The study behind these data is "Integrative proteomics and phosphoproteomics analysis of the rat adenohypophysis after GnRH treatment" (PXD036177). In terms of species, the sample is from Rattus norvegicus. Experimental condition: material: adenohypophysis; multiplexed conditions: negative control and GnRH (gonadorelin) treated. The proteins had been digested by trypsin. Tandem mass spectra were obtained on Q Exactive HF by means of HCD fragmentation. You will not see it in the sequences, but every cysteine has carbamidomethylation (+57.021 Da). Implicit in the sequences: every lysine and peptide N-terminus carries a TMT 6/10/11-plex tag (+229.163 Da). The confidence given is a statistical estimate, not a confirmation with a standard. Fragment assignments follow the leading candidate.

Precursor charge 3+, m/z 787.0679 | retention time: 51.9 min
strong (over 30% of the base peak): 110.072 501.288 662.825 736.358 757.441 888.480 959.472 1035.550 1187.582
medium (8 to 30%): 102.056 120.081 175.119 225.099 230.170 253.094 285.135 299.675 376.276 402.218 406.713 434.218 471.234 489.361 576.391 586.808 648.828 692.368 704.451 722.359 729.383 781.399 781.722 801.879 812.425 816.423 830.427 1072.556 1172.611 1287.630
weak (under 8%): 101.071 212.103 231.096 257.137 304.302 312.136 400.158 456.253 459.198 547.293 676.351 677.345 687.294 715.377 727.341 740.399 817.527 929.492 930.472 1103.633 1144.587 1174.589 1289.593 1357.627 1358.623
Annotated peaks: 175.12 y1 +R, 434.22 y3 +MQ, 757.44 y6 +PLL, 888.48 y7 +M, 1035.55 y8 +F, 1172.61 y9 +H, 586.81 y9(2+), 1287.63 y10 +D, 402.22 b2 +GD, 501.29 b3 +V, 729.38 b5 +PM, 830.43 b6 +T, 959.47 b7 +E, 1072.56 b8 +I, 1187.58 b9 +D, 662.83 b10(2+) +H, 736.36 b11(2+) +F, 801.88 b12(2+) +M, 812.43 b6-H2O, 225.10 internal DH-CO, 231.10 internal TE, 253.09 internal DH, 285.14 internal HF, 101.07 Imm-Q, 102.06 Imm-E, 110.07 Imm-H, 120.08 Imm-F, 230.17 tag ion
Leading candidate: GDVPMTEIDHFMPLLMQR
How sure: 99%
Theoretical neutral mass: 2358.1737 Da
Error: +3.5 ppm
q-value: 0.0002
Stretches of unproven order: G1-D2, P4-M5, P13-L15, M16-Q17